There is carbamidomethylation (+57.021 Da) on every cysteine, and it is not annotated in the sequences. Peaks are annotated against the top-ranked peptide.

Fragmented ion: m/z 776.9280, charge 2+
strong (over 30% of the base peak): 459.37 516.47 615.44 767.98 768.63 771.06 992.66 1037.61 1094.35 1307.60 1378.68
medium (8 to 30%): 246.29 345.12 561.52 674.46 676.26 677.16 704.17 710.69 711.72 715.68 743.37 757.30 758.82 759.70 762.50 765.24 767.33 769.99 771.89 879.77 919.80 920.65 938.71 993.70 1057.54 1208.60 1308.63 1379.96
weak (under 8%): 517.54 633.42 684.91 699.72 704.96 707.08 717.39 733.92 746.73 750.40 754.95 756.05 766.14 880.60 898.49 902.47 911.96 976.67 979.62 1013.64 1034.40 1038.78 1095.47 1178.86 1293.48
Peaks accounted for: 246.29 [y2], 345.12 [y3], 459.37 [y4], 516.47 [y5], 517.54 [y5 isotope], 561.52 [b5], 615.44 [y6], 674.46 [b6], 767.98 [prec-H2O++], 879.77 [y8], 880.60 [y8 isotope], 920.65 [b8-H2O], 938.71 [b8], 992.66 [y9], 993.70 [y9 isotope], 1037.61 [b9], 1038.78 [b9 isotope], 1208.60 [b11], 1307.60 [b12], 1308.63 [b12 isotope], 1378.68 [b13]
Top candidate: AFQTLLTYVGNVAR - very high
Mods: none
Chemical formula: C71H113N19O20
Theoretical neutral mass: 1551.8409 Da
Mass error: +0.3 ppm
Matched intensity: 47%
Bonds covered: 8 of 13
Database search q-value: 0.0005
Order not fixed by the main ion series: A1-L5, T7-Y8

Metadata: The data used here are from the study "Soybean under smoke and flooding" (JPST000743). Gel-free/label-free proteomics of soybean root including hypocotyl; protein extraction, tryptic digestion, nanoLC-MS/MS on an LTQ Orbitrap. Sample details: organism: Glycine max. Protein digestion was performed with trypsin. Source instrument: LTQ Orbitrap. Fragments were measured at unit resolution, so match them within 0.5 m/z.